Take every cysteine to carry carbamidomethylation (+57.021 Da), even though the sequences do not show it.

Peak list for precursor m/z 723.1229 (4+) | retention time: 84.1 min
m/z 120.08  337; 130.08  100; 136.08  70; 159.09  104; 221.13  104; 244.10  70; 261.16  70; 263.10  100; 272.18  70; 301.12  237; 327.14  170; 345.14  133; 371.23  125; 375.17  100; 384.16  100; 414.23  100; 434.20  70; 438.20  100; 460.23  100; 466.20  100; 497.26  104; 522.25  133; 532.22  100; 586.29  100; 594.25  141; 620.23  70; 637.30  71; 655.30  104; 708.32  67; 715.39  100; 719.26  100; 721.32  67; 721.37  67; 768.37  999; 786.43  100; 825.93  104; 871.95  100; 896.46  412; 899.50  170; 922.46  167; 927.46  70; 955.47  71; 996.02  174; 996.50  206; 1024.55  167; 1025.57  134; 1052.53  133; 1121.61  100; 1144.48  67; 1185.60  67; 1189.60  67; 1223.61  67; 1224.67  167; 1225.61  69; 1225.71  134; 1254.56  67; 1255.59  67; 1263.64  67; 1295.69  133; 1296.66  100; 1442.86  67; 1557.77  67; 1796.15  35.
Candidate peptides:
  LSLGDQTAIFTGQDFASLKKPSFFDR (90%)
Modifications: none | Formula: C132H201N33O40 | Mass error: -2.9 ppm | Intensity explained: 43% | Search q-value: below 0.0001 | Protein: Collagen alpha-2(VI) chain (LOC109098327, A0A8C1MPB0) | Neutral mass: 2888.462 Da
Marked peaks: 768.37 y6+, 896.46 y7+, 120.08 F immonium, 996.02 y17++, 899.50 b9+, 922.46 y16++, 1024.55 y8+, 1224.67 y10+, 594.25 internal-PSFFD, 345.14 internal-DQT, 1052.53 y18++, 1295.69 y11+, 371.23 b4+, 871.95 y15++, 434.20 internal-FTGQ

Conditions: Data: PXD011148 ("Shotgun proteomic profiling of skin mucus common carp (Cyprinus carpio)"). Material from Cyprinus carpio was analysed. Recorded for this sample: material: skin mucus; treatment: non-exposed control; group: non-exposed control. Peptides were produced with trypsin as the protease. Mass spectrometer used: TripleTOF 5600.